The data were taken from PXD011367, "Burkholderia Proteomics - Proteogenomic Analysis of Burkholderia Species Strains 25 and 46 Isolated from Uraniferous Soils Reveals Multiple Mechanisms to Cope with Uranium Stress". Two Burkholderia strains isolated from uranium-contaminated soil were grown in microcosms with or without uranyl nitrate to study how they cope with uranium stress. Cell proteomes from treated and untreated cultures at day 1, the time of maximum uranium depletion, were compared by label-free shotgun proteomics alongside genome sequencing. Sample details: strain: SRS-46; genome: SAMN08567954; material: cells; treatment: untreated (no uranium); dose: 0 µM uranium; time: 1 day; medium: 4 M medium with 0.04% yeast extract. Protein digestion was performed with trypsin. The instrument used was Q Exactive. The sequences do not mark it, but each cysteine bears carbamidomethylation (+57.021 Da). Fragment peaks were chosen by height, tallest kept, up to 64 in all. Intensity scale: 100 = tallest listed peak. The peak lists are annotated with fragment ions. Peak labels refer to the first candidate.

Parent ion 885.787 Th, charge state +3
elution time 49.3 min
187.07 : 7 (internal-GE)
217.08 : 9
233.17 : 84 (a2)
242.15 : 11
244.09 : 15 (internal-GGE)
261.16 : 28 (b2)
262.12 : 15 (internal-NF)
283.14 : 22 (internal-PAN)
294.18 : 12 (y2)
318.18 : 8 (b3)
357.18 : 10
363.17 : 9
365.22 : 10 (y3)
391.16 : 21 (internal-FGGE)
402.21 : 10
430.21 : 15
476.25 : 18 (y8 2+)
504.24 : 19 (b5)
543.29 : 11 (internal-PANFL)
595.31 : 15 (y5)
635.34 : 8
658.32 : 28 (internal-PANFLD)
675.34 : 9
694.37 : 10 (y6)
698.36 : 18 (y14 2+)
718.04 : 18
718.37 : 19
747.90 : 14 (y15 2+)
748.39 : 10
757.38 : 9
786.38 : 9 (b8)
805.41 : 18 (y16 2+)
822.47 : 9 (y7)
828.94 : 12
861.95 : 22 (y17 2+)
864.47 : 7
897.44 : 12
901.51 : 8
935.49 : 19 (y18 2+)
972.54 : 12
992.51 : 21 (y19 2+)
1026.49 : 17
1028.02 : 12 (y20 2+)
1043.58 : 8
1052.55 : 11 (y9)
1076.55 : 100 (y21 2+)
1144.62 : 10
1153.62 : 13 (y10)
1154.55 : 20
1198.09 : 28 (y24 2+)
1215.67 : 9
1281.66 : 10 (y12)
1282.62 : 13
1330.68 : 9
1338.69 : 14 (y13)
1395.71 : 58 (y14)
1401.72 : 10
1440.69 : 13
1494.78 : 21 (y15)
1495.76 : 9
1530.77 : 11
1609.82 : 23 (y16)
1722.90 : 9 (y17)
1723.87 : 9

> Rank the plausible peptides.
LFGGEPANFLDVGGGATTEKVTEAFK
Reliability: 99%
Other candidates: none

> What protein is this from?
Succinate--CoA ligase [ADP-forming] subunit beta (sucC, A0ABN5CS22, Burkholderia cepacia), residues 278 to 303 (other genes whose proteins hold it: 1).

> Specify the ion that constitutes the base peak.
The m/z 1076.55 peak is y21 2+, meaning the last 21 residues (PANFLDVGGGATTEKVTEAFK), charge 2+.